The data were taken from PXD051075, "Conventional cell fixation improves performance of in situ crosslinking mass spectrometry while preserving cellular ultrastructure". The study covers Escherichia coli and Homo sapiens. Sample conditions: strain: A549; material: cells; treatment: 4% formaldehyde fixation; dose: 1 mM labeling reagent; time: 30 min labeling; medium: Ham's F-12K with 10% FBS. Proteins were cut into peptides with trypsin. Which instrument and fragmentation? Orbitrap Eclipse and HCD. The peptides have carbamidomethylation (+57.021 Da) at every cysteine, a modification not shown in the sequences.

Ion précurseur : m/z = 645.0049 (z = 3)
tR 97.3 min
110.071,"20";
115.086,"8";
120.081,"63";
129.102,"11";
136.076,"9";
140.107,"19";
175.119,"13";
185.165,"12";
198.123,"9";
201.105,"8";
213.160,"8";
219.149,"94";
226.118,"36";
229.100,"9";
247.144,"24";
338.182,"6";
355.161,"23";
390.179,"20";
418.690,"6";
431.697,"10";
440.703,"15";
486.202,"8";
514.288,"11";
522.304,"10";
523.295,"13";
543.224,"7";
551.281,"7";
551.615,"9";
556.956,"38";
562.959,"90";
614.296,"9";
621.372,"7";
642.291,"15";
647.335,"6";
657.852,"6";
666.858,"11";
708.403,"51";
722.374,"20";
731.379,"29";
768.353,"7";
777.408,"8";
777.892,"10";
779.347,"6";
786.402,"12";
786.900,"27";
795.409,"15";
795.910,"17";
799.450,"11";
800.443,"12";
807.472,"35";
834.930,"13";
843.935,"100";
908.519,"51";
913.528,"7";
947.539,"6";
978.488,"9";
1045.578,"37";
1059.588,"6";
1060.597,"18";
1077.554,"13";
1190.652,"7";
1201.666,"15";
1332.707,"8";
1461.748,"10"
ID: FVPQEMGVHTVSVK[Propionyl]YR (fairly high)
Modifications: propionylation on K14
Elemental formula: C88H137N23O24S
Precursor mass error: +0.1 ppm
Bonds covered: 13 of 15
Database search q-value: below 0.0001
From protein: Filamin-B (FLNB, O75369)
Order not shown by the fragments: F1-V2, G7-V8
Assignments:
110.071  imm. H
120.081  imm. F
136.076  imm. Y
175.119  y1
198.123  internal PQ-CO
219.149  a2
226.118  internal PQ
247.144  b2
338.182  y2
355.161  internal PQE
486.202  internal PQEM
514.288  y8-H2O++
522.304  y3
523.295  y8++
543.224  internal PQEMG
562.959  y14+++
621.372  y4
642.291  internal PQEMGV
657.852  y11-H2O++
666.858  y11++
708.403  y5
722.374  y12-H2O++
731.379  y12++
786.402  y13-H2O++
786.900  y13-NH3++
795.409  y13++
795.910  y13++ isotope
807.472  y6
834.930  y14-H2O++
843.935  y14++
908.519  y7
1045.578  y8
1201.666  y10
1332.707  y11
1461.748  y12